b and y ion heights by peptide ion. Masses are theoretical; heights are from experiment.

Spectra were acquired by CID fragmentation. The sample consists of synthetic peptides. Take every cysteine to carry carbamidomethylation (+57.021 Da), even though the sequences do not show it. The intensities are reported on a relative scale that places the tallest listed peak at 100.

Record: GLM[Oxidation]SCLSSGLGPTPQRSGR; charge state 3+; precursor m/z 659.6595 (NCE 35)
232.14	1	y2
238.14	1	y4++
302.17	1	y5++
318.15	4	b3
319.17	2	y3
350.70	2	y6++
401.22	1	y7++
405.18	5	b4
449.75	5	y8++
475.27	8	y4
478.26	8	y9++
563.31	9	y11++
565.21	8	b5
603.33	63	y5
606.83	27	y12++
650.34	100	y13++
678.29	6	b6
700.38	4	y6
706.88	27	y14++
765.33	7	b7
786.90	34	y15++
801.43	5	y7
829.90	5	b16++
830.42	69	y16++
852.36	6	b8
873.42	4	b17++
898.49	1	y8
901.93	5	b18++
903.93	38	y17++
909.38	2	b9
955.51	1	y9
1022.46	2	b10
1079.49	1	b11
1125.61	1	y11
1176.54	1	b12
1212.64	1	y12
1277.59	1	b13
1502.70	1	b15

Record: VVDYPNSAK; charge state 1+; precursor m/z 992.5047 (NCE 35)
305.18	3	y3
314.17	1	b3
419.22	3	y4
477.23	1	b4
516.28	48	y5
574.29	1	b5
679.34	100	y6
688.33	1	b6
775.36	2	b7
794.37	17	y7
846.40	9	b8
893.44	2	y8

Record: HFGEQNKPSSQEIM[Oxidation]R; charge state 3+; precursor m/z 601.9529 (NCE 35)
175.12	2	y1
218.12	1	y3++
236.10	1	b4++
285.13	38	b2
300.13	1	b5++
322.15	3	y2
342.16	2	b3
346.67	1	y5++
390.19	1	y6++
421.20	3	b7++
433.71	1	y7++
435.24	7	y3
469.73	6	b8++
471.20	15	b4
482.23	38	y8++
513.24	4	b9++
546.28	8	y9++
556.76	10	b10++
564.28	9	y4
599.26	1	b5
620.79	1	b11++
667.33	5	y11++
685.31	6	b12++
692.34	6	y5
713.30	20	b6
731.85	3	y12++
741.85	3	b13++
760.36	100	y13++
779.37	8	y6
815.37	4	b14++
833.90	69	y14++
841.40	23	b7
866.40	8	y7
938.45	1	b8
963.46	61	y8
1025.48	1	b9
1091.55	1	y9
1205.59	1	y10

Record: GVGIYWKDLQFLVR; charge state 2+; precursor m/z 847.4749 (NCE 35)
274.19	2	y2
327.20	4	b4
387.27	5	y3
460.24	1	b8++
490.27	6	b5
509.81	8	y8++
534.34	17	y4
602.85	14	y9++
654.34	2	b11++
662.40	19	y5
676.35	15	b6
684.38	51	y10++
710.88	1	b12++
740.92	12	y11++
760.42	2	b13++
769.43	55	y12++
775.48	50	y6
804.44	8	b7
818.96	5	y13++
890.51	100	y7
919.47	17	b8
1018.60	89	y8
1032.55	7	b9
1160.61	9	b10
1204.68	90	y9
1307.68	4	b11
1367.75	63	y10
1420.76	4	b12
1480.83	1	y11
1519.83	9	b13
1537.85	2	y12
1636.92	1	y13

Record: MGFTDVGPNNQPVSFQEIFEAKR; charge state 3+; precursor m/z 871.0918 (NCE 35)
303.21	1	y2
336.14	1	b3
374.25	1	y3
382.23	1	y6++
437.19	1	b4
446.75	1	y7++
503.29	1	y4
510.78	1	y8++
552.21	3	b5
584.31	1	y9++
627.83	2	y10++
650.36	2	y5
651.28	8	b6
677.36	1	y11++
708.30	5	b7
725.89	10	y12++
763.45	2	y6
789.92	2	y13++
805.35	2	b8
846.94	4	y14++
892.49	1	y7
919.40	1	b9
952.49	39	y16++
981.00	100	y17++
1020.55	1	y8
1030.53	23	y18++
1033.44	1	b10
1088.05	13	y19++
1138.57	9	y20++
1161.50	2	b11
1167.62	1	y9
1212.10	1	y21++
1219.08	1	b22++
1240.61	2	y22++
1254.65	1	y10
1258.55	1	b12
1353.72	1	y11
1357.62	1	b13
1444.65	1	b14
1450.77	1	y12
1578.83	1	y13
1692.87	1	y14
1719.78	1	b16
1806.91	1	y15

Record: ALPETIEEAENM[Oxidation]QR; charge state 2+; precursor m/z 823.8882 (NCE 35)
282.18	1	b3
303.18	2	y2
411.22	1	b4
447.19	1	y7++
450.21	3	y3
511.71	1	y8++
512.27	1	b5
564.26	10	y4
568.26	1	y9++
618.78	1	y10++
625.36	4	b6
683.30	1	y11++
693.30	10	y5
731.83	100	y12++
754.40	4	b7
764.34	9	y6
788.37	1	y13++
883.44	4	b8
893.38	8	y7
954.48	6	b9
1022.42	15	y8
1083.52	6	b10
1135.50	4	y9
1197.56	2	b11
1236.55	3	y10
1344.60	2	b12
1365.60	1	y11
1462.65	1	y12
1472.66	2	b13

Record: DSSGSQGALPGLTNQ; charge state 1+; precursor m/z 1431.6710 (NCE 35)
434.15	1	b5
475.25	1	y4
532.27	1	y5
562.21	1	b6
619.23	1	b7
629.33	100	y6
690.27	1	b8
742.41	17	y7
803.35	6	b9
813.45	1	y8
870.47	4	y9
900.41	1	b10
957.43	2	b11
998.53	3	y10
1070.51	16	b12
1085.56	1	y11
1142.58	3	y12
1171.56	9	b13
1229.61	3	y13
1285.60	8	b14
1316.64	2	y14

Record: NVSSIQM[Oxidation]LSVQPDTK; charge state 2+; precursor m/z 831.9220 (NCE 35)
248.16	9	y2
301.15	2	b3
363.19	3	y3
387.70	1	y7++
388.18	1	b4
444.25	1	y8++
460.24	96	y4
501.27	2	b5
517.76	1	y9++
581.79	2	y10++
588.30	43	y5
629.33	4	b6
638.33	1	y11++
681.85	3	y12++
687.37	13	y6
725.37	29	y13++
774.40	33	y7
776.36	7	b7
887.48	11	y8
889.44	15	b8
976.48	8	b9
1034.52	13	y9
1075.55	35	b10
1162.58	22	y10
1203.60	100	b11
1275.66	4	y11
1300.66	2	b12
1362.69	8	y12
1415.68	5	b13
1449.73	9	y13
1516.73	5	b14

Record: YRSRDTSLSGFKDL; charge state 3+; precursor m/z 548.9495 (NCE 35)
188.12	1	y3++
247.13	7	y2
282.16	1	b4++
320.17	1	b2
339.67	16	b5++
375.22	3	y3
390.19	1	b6++
390.22	1	y7++
407.20	1	b3
433.71	1	b7++
433.73	1	y8++
484.26	1	y9++
490.25	4	b8++
522.29	2	y4
533.77	8	b9++
541.77	1	y10++
562.28	12	b10++
563.30	2	b4
579.31	1	y5
619.82	1	y11++
635.81	48	b11++
663.34	2	y12++
666.35	2	y6
678.33	4	b5
699.86	100	b12++
741.39	1	y13++
757.37	14	b13++
779.38	1	b6
779.43	1	y7
866.41	1	b7
866.46	1	y8
967.51	4	y9
979.50	1	b8
1066.53	1	b9
1082.54	1	y10
1123.55	1	b10
1270.62	1	b11

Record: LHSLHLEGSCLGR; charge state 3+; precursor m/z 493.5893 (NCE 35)
173.12	1	y3++
175.12	2	y1
226.14	1	b4++
232.14	4	y2
251.15	22	b2
253.13	1	y4++
294.67	6	b5++
338.18	6	b3
345.22	6	y3
389.68	2	y7++
415.73	21	b7++
444.24	4	b8++
446.22	14	y8++
451.27	4	b4
487.76	69	b9++
505.26	5	y4
514.75	12	y9++
567.77	4	b10++
571.29	8	y10++
588.33	14	b5
592.29	7	y5
614.81	100	y11++
649.31	30	y6
652.82	3	b12++
778.35	14	y7
830.45	1	b7
887.47	1	b8
891.44	5	y8
974.51	1	b9
1028.49	1	y9
1134.54	1	b10

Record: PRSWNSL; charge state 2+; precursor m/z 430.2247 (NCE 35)
132.10	15	y1
219.13	53	y2
254.16	31	b2
264.14	2	b4++
321.16	21	b5++
333.18	17	y3
341.19	11	b3
364.68	82	b6++
381.70	1	y6++
519.26	2	y4
527.27	30	b4
606.29	13	y5
641.32	100	b5
728.35	65	b6
762.39	3	y6

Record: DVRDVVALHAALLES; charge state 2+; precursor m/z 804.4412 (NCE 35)
235.09	1	y2
348.18	1	y3
371.20	1	b3
378.21	1	b7++
427.24	2	y8++
434.75	1	b8++
461.26	1	y4
486.23	2	b4
503.28	8	b9++
512.30	1	y10++
532.30	2	y5
538.80	22	b10++
574.31	70	b11++
585.30	3	b5
603.33	2	y6
619.34	1	y12++
630.86	85	b12++
684.37	7	b6
687.40	43	b13++
697.39	1	y13++
740.39	14	y7
746.93	34	y14++
751.92	100	b14++
755.40	7	b7
853.48	3	y8
868.49	22	b8
924.51	4	y9
1005.55	14	b9
1023.58	1	y10
1076.58	9	b10
1122.65	1	y11
1147.62	5	b11
1237.68	1	y12
1260.71	3	b12
1373.79	1	b13
1393.78	1	y13

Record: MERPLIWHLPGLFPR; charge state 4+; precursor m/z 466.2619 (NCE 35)
136.59	1	y2++
175.12	2	y1
210.12	4	y3++
257.63	1	b4++
261.09	1	b2
266.67	1	y4++
272.17	26	y2
295.18	1	y5++
312.85	1	y8+++
314.17	2	b5++
343.70	100	y6++
355.19	4	b8+++
370.71	2	b6++
392.88	16	b9+++
400.24	5	y7++
412.57	2	y10+++
417.19	1	b3
419.24	19	y3
425.23	1	b10+++
444.24	5	b11+++
450.27	1	y11+++
481.94	1	b12+++
482.62	1	y12+++
532.28	50	b8++
532.32	50	y4
534.65	10	y13+++
561.81	9	y9++
563.31	1	b14+++
588.82	73	b9++
589.35	73	y5
618.36	4	y10++
627.33	3	b5
665.86	36	b11++
674.90	1	y11++
686.40	24	y6
722.40	57	b12++
723.42	18	y12++
740.41	1	b6
795.93	2	b13++
799.48	1	y7
801.47	1	y13++
926.49	1	b7
936.54	1	y8
1063.55	1	b8
1122.62	1	y9
1176.63	1	b9